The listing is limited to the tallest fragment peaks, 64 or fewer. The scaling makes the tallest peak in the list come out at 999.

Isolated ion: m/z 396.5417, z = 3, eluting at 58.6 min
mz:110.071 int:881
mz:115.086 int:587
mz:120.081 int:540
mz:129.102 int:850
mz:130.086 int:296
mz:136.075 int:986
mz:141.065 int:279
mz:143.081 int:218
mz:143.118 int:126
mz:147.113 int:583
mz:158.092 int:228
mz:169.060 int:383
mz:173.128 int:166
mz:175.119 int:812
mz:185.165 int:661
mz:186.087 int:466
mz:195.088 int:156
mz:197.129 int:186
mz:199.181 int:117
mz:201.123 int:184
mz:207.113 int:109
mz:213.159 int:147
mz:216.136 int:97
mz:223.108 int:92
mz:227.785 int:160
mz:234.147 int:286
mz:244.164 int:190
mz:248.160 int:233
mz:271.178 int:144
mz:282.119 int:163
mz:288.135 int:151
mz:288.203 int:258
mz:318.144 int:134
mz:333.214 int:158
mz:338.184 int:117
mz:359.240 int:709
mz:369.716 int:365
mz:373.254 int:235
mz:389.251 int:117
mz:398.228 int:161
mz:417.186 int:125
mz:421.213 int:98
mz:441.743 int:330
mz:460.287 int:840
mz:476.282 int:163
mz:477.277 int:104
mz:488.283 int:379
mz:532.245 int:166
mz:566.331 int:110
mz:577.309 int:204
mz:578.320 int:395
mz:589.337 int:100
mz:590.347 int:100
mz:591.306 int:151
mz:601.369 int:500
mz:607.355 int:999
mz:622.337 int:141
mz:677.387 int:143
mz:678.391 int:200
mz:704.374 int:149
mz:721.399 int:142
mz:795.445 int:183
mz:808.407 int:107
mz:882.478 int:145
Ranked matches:
- AAYSGHIDVVR	almost certain, 99%
Modifications: none | Calculated monoisotopic mass: 1186.6095 Da | Precursor mass error: -5.2 ppm | Share of listed intensity explained: 35% | Bond coverage: 8 of 10 | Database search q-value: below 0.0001 | Protein: Ankyrin repeat domain-containing protein 49 (Ankrd49, Q8VE42) | Taxon: Mus musculus | Measured neutral mass: 1186.603 Da
Peak assignments: {"110.071": "imm(H)", "115.086": "a2", "136.075": "imm(Y)", "143.081": "b2", "158.092": "y1-NH3", "175.119": "y1", "282.119": "internal SGH", "288.135": "b3-H2O", "369.716": "y6 2+", "373.254": "y3", "398.228": "y7 2+", "441.743": "y8 2+", "488.283": "y4", "601.369": "y5", "721.399": "y6-NH3", "795.445": "y7", "882.478": "y8"}

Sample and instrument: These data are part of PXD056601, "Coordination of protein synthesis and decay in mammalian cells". The sample was prepared from Mus musculus. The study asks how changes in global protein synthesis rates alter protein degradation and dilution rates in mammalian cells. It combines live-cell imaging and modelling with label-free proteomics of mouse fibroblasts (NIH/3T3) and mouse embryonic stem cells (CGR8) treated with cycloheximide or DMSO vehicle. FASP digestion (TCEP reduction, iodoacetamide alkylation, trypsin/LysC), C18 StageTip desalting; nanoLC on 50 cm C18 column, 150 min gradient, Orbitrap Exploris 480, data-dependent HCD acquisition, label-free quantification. Digestion protease: trypsin. Tandem mass spectra were obtained on Orbitrap Exploris 480 by means of HCD fragmentation.